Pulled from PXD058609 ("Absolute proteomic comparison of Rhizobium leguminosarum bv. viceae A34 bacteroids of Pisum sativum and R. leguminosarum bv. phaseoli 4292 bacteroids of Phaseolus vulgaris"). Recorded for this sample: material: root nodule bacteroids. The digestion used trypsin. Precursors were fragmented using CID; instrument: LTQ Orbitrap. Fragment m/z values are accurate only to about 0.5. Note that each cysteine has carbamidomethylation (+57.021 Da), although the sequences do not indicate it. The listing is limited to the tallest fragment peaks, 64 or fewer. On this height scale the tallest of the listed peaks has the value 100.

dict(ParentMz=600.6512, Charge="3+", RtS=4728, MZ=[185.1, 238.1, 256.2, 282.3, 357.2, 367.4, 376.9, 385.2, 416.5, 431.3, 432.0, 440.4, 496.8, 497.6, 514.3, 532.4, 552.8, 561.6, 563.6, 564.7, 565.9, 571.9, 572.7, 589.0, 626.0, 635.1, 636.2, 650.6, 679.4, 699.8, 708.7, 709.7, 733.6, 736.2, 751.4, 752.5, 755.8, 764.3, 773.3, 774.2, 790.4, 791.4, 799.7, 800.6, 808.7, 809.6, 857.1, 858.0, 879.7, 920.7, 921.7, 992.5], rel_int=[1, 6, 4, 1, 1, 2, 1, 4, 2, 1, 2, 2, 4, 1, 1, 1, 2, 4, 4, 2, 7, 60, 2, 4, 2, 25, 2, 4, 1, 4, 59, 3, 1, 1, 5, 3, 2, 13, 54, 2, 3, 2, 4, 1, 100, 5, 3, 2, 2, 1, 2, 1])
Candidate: SPAEFFELQTSFIRK
How sure: 98%
Modified residues: none | Molecular formula: C84H126N20O24 | Calculated monoisotopic mass: 1798.9254 Da | Error: +3.5 ppm | Share of listed intensity explained: 82% | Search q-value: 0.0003 | Observed mass: 1798.932 Da | Residues the ladder does not order: L8-Q9, I13-K15
Ions assigned: 256.2 is b3, 385.2 is b4, 416.5 is y3, 496.8 is y8++, 561.6 is y9++, 563.6 is y4, 564.7 is y4 M+1, 571.9 is y14+++, 635.1 is y10++, 650.6 is y5, 708.7 is y11++, 751.4 is y6, 752.5 is y6 M+1, 764.3 is y12-H2O++, 773.3 is y12++, 790.4 is b7-H2O, 808.7 is y13++, 857.1 is y14++